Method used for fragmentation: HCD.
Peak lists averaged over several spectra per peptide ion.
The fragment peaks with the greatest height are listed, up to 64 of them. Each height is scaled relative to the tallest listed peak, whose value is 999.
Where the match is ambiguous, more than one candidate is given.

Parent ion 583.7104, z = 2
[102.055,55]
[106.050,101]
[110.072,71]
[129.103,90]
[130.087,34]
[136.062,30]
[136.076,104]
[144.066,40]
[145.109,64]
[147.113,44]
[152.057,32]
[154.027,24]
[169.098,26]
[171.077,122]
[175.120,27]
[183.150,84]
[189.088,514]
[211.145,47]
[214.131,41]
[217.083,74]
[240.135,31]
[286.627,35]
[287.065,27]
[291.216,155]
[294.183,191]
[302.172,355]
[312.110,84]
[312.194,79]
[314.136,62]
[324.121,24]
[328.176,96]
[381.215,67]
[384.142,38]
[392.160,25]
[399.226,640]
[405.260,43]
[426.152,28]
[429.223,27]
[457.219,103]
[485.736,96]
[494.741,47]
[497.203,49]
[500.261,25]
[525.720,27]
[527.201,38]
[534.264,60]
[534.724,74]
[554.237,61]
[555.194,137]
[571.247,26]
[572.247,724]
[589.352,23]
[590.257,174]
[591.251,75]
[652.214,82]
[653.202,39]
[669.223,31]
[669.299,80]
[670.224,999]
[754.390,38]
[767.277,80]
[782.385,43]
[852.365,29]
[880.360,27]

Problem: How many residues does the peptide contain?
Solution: The peptide is 8 residues long.

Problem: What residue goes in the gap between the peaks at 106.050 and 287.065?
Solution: The residue mass of threonine (T) with phosphorylation is 181.014, which matches the gap of 181.015.

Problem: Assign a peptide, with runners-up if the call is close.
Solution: [iTRAQ4plex]-S[Phospho]NEDPLT[Phospho]S, 0.95

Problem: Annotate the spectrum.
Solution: immonium E (102.055) | y1 (106.050) | cleaved tag (145.109) | internal PL-CO (183.150) | y2-H3PO4 (189.088) | internal PL (211.145) | y2 (287.065) | y3-H3PO4 (302.172) | b1 (312.110) | b2-H3PO4 (328.176) | internal PLT[Phospho] (392.160) | y4-H3PO4 (399.226) | b2 (426.152) | b3-H3PO4 (457.219) | y4 (497.203) | a3 (527.201) | prec-H3PO4^2 (534.724) | b3 (555.194) | b4-H3PO4 (572.247) | b4-H2O (652.214) | b4-NH3 (653.202) | b5-H3PO4 (669.299) | b4 (670.224) | b5 (767.277) | b6-H3PO4 (782.385) | a6 (852.365) | b6 (880.360)